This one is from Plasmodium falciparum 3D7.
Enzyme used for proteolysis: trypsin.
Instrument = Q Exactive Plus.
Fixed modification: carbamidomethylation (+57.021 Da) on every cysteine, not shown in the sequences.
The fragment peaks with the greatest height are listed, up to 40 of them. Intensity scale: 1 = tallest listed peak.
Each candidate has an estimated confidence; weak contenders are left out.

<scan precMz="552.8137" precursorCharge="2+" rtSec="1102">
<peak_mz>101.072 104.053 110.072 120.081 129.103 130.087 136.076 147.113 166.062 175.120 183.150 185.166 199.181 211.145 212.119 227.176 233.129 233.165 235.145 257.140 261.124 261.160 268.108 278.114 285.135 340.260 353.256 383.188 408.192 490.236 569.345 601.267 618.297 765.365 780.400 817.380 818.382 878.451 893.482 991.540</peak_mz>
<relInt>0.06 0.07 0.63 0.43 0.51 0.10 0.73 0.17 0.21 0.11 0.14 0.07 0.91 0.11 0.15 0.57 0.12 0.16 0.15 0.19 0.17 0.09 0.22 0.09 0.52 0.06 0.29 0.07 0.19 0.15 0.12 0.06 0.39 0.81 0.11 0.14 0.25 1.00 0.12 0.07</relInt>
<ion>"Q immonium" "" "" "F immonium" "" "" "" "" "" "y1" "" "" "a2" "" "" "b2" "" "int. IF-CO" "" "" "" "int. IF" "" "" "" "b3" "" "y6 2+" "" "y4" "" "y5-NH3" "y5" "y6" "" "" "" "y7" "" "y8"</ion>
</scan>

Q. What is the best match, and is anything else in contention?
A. LIIFQNNSR (confidence 99%)

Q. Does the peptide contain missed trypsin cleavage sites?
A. Zero.

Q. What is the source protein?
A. Mitochondrial carrier protein, putative (PF3D7_0108800, Q8I254), residues 204 to 212.